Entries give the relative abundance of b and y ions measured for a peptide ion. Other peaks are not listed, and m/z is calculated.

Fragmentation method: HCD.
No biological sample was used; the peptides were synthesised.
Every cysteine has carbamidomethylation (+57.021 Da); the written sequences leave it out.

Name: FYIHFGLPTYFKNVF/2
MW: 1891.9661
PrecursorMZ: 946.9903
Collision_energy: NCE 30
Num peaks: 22
166.086 5 y1+
311.139 58 b2+
379.198 8 y3+
507.293 37 y4+
538.782 5 b9++
561.282 58 b4+
654.361 18 y5+
708.350 45 b5+
735.382 12 y12++
765.372 45 b6+
814.917 42 b13++
817.424 7 y6+
864.451 19 b14++
878.456 100 b7+
1015.525 30 y8+
1076.556 11 b9+
1185.630 17 y10+
1239.620 32 b10+
1332.699 7 y11+
1386.688 35 b11+
1469.758 7 y12+
1514.783 6 b12+

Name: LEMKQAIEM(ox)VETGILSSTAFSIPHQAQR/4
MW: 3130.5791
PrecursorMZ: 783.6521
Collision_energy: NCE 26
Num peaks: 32
175.119 18 y1+
243.134 39 b2+
374.215 9 y3+
545.767 30 b9++
595.301 12 b10++
628.331 17 y11++
630.328 9 b5+
648.338 7 y18+++
659.823 10 b11++
671.847 26 y12++
701.365 19 b6+
715.363 73 y13++
730.372 15 y20+++
736.385 100 y6+
738.857 19 b13++
771.905 71 y14++
773.386 21 y21+++
795.399 14 b14++
814.449 28 b7+
828.447 22 y15++
849.469 18 y7+
856.958 53 y16++
877.445 9 b24+++
877.446 9 y24+++
907.481 67 y17++
936.501 26 y8+
943.492 13 b8+
972.003 31 y18++
1021.537 10 y19++
1083.569 17 y9+
1090.527 21 b9+
1189.596 10 b10+

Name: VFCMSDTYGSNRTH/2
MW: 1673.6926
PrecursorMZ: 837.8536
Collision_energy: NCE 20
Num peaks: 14
156.077 24 y1+
407.175 32 b3+
614.300 20 y5+
671.322 54 y6+
714.785 100 y12++
740.274 38 b6+
788.319 51 y13++
834.385 36 y7+
935.433 30 y8+
1050.460 38 y9+
1137.492 44 y10+
1268.532 36 y11+
1428.563 27 y12+
1519.630 18 b13+

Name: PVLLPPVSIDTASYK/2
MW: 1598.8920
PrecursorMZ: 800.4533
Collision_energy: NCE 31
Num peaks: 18
147.113 2 y1+
197.128 41 b2+
310.213 84 b3+
397.208 1 y3+
423.297 16 b4+
468.245 1 y4+
520.349 3 b5+
540.782 3 y10++
569.293 5 y5+
589.309 37 y11++
684.320 3 y6+
797.404 2 y7+
884.436 6 y8+
983.504 2 y9+
1080.557 13 y10+
1177.610 100 y11+
1290.694 6 y12+
1403.778 5 y13+

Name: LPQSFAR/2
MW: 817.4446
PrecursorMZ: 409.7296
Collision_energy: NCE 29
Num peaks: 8
175.119 6 y1+
211.144 6 b2+
339.203 1 b3+
353.188 100 y6++
393.224 2 y3+
480.257 21 y4+
608.315 30 y5+
705.368 14 y6+

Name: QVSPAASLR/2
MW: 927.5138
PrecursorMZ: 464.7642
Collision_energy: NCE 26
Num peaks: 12
175.119 5 y1+
228.134 19 b2+
288.203 4 y2+
307.685 68 y6++
315.166 7 b3+
351.201 19 y7++
375.235 17 y3+
446.272 19 y4+
517.309 18 y5+
614.362 66 y6+
701.394 100 y7+
800.462 6 y8+

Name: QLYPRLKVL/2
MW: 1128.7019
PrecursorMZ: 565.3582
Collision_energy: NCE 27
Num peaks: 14
132.102 9 y1+
231.170 27 y2+
242.150 60 b2+
363.255 8 y6++
405.213 20 b3+
444.787 10 y7++
450.277 5 b7++
499.811 32 b8++
501.329 5 y8++
628.450 4 y5+
725.503 87 y6+
888.567 100 y7+
899.546 31 b7+
1001.651 9 y8+